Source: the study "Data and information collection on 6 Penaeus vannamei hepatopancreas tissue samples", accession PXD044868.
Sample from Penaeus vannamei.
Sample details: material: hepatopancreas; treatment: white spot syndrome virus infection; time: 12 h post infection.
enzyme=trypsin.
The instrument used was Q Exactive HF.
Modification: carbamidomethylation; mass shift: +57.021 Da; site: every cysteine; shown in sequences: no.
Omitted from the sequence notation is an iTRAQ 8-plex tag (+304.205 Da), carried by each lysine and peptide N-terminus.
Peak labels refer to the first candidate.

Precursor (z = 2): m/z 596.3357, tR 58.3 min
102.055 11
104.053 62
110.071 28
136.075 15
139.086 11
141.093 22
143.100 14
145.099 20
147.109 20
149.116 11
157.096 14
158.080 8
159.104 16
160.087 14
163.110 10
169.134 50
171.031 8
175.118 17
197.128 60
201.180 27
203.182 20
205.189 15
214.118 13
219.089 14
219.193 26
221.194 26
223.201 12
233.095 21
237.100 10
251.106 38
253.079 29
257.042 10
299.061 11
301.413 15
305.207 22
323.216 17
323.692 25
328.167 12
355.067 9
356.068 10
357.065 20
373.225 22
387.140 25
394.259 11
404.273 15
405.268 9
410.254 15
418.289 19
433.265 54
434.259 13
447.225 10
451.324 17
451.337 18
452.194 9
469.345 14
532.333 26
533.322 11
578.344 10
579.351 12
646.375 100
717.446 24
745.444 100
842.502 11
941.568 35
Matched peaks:
251.106,y2
447.225,y4
433.265,b1
532.333,b2
646.375,b3
745.444,b4
842.502,b5
941.568,b6
102.055,y1-H2O
233.095,y2-H2O
405.268,a1
717.446,a4
328.167,internal-PVM
104.053,Imm-M
Peptide: QVNVPVMT 98%
Elemental formula: C45[13C]7H90N13[15N]O15S; Monoisotopic mass: 1190.6636 Da; Cleavages seen: 6 of 7; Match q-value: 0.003; Residues the ladder does not order: M7-T8